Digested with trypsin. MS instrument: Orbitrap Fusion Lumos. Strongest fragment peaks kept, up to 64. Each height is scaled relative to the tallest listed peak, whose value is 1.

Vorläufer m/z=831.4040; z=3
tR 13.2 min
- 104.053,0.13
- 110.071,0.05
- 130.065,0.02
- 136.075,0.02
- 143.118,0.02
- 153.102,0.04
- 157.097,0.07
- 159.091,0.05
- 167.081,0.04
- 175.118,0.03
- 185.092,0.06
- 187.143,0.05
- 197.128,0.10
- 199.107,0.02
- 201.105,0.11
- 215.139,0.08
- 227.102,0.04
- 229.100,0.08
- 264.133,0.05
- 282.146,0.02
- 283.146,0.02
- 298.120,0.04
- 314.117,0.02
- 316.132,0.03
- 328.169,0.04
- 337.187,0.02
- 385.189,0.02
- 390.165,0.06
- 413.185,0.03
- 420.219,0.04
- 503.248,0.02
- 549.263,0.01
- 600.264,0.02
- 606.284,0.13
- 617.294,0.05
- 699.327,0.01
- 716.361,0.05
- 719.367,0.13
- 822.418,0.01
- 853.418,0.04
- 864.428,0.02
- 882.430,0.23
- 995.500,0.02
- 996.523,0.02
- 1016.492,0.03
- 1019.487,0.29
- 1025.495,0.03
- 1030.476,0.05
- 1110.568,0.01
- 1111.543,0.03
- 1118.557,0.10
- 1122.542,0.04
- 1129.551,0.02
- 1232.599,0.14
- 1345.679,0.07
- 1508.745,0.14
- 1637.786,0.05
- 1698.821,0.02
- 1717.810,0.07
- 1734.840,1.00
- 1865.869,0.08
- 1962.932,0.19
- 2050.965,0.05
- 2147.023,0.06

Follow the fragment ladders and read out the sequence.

At charge 3+, a precursor m/z of 831.4040 gives a neutral mass of 2491.190 Da.

With water plus a proton (19.018) as the starting point, the y ladder from the C-terminus reads:
y1 175.118: +156.100 = R
y(n) 420.219: +245.101 = maybe M + N; order not shown
y(n) 549.263: +129.044 = E
y(n) 606.284: +57.021 = G
y(n) 719.367: +113.083 = L/I
y(n) 882.430: +163.063 = Y
y(n) 1019.487: +137.057 = H
y(n) 1118.557: +99.070 = V
y(n) 1232.599: +114.042 = N
y(n) 1345.679: +113.080 = L/I
y(n) 1508.745: +163.066 = Y
y(n) 1637.786: +129.041 = E
y(n) 1734.840: +97.054 = P
y(n) 1865.869: +131.029 = M
y(n) 1962.932: +97.063 = P
y(n) 2147.023: +184.091 = maybe P + S; order not shown
Whole peptide (MH+) minus the last y ion: 345.17 = a stretch that the mass alone does not identify

These singly charged ions give only part of the sequence: [345.17 Da][184.091 Da]PMPEYLNVHYLGE[245.101 Da]R. Each L may be isoleucine.

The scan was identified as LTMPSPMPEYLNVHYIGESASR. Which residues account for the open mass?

345.17 Da is LTM, whose residues add up to 345.172.
184.091 Da is PS, whose residues add up to 184.085.
245.101 Da is SAS, whose residues add up to 245.101.
Calculated mass 2491.188 Da; observed 2491.190 Da.

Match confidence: 99%
Explained peaks: 104.053 imm(M) | 110.071 imm(H) | 136.075 imm(Y) | 157.097 internal PS-CO | 167.081 internal PS-H2O | 175.118 y1 | 185.092 internal PS | 187.143 a2 | 197.128 b2-H2O | 199.107 internal PE-CO | 201.105 internal MP-CO | 215.139 b2 | 227.102 internal PE | 229.100 internal MP | 264.133 internal PSP-H2O | 282.146 internal PSP | 298.120 internal MPS-H2O | 316.132 internal MPS | 328.169 b3-H2O | 390.165 internal PEY | 413.185 internal MPSP | 420.219 y4 | 503.248 internal PEYL | 549.263 y5 | 606.284 y6 | 617.294 internal PEYLN | 716.361 internal PEYLNV | 719.367 y7 | 882.430 y8 | 1019.487 y9 | 1025.495 y18^2 | 1118.557 y10 | 1232.599 y11 | 1345.679 y12 | 1508.745 y13 | 1637.786 y14 | 1717.810 y15-NH3 | 1734.840 y15 | 1865.869 y16 | 1962.932 y17 | 2147.023 y19